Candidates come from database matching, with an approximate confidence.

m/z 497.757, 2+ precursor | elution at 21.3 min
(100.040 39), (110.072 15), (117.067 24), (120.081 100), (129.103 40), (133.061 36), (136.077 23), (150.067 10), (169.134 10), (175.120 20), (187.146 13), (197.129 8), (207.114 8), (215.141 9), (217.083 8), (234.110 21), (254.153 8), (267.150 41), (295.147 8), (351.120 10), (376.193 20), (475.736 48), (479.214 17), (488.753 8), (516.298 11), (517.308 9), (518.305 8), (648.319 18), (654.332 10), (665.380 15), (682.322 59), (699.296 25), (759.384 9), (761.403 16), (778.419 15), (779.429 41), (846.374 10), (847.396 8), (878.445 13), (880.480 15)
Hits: {"KFGSPMITN": "70%", "anything else": "30%"}
Measured neutral mass: 993.499 Da
Annotated peaks:
(100.040 39) unassigned, (110.072 15) unassigned, (117.067 24) unassigned, (120.081 100) immonium F, (129.103 40) unassigned, (133.061 36) y1, (136.077 23) unassigned, (150.067 10) unassigned, (169.134 10) unassigned, (175.120 20) unassigned, (187.146 13) unassigned, (197.129 8) unassigned, (207.114 8) unassigned, (215.141 9) unassigned, (217.083 8) y2-17, (234.110 21) y2, (254.153 8) unassigned, (267.150 41) unassigned, (295.147 8) unassigned, (351.120 10) unassigned, (376.193 20) unassigned, (475.736 48) unassigned, (479.214 17) unassigned, (488.753 8) parent-18^2, (516.298 11) unassigned, (517.308 9) unassigned, (518.305 8) unassigned, (648.319 18) b6, (654.332 10) unassigned, (665.380 15) unassigned, (682.322 59) unassigned, (699.296 25) unassigned, (759.384 9) unassigned, (761.403 16) b7, (778.419 15) unassigned, (779.429 41) unassigned, (846.374 10) unassigned, (847.396 8) unassigned, (878.445 13) unassigned, (880.480 15) unassigned

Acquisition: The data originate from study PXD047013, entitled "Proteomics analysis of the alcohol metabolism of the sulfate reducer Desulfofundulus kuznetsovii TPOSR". Species sampled: Desulfofundulus sp. TPOSR. The sample: strain: TPOSR (DSM 110707); genome: GCF_011393055.1; material: cells; treatment: lactate (20 mM) as electron donor; time: mid-exponential phase. The proteins were cleaved with trypsin. The fragmentation method was HCD, and the measurements were made on Orbitrap Exploris 480.